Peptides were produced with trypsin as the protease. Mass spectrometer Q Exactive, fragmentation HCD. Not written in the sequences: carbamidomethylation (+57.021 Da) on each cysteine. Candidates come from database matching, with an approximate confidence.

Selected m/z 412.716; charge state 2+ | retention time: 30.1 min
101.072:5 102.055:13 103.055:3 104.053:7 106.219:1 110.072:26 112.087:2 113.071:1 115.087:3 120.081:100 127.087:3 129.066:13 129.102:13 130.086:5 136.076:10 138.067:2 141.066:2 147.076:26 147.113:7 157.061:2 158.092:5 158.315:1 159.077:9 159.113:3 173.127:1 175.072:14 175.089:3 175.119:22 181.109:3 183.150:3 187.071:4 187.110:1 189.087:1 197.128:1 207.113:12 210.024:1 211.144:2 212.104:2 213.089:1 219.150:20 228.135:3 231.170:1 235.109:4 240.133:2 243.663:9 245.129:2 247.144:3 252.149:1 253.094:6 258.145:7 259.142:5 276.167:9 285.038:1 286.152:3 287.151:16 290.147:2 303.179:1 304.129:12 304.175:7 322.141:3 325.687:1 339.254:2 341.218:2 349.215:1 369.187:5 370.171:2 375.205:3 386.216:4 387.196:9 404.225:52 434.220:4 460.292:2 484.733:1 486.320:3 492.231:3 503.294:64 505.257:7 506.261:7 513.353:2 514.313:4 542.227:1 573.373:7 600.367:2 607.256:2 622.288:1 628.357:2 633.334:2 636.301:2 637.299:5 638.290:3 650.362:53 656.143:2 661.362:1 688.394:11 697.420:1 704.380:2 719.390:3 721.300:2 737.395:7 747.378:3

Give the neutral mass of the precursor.
It comes to 823.417 Da, via (m/z − 1.00728) × 2.

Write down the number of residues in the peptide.
Number of residues: 7.

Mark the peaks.
y1 175.119, y2 276.167, y3 404.225, y4 503.294, y4++ 252.149, y5 650.362, y5++ 325.687, y6 737.395, b2 175.072, b3 322.141, y1-NH3 158.092, y2-NH3 259.142, y3-H2O 386.216, y3-NH3 387.196, y5-NH3 633.334, y6-H2O 719.390, b2-H2O 157.061, b3-H2O 304.129, a2 147.076, int(SF-CO) 207.113, int(FV-CO) 219.150, int(VQ) 228.135, int(SF) 235.109, int(FV) 247.144, int(FVQ) 375.205, Imm-Q 101.072, Imm-R-NH3 112.087, Imm-F 120.081

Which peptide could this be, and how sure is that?
SSFVQTR, 99%

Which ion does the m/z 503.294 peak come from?
m/z 503.294 is due to y4, that is, the last 4 residues (VQTR), charge 1+.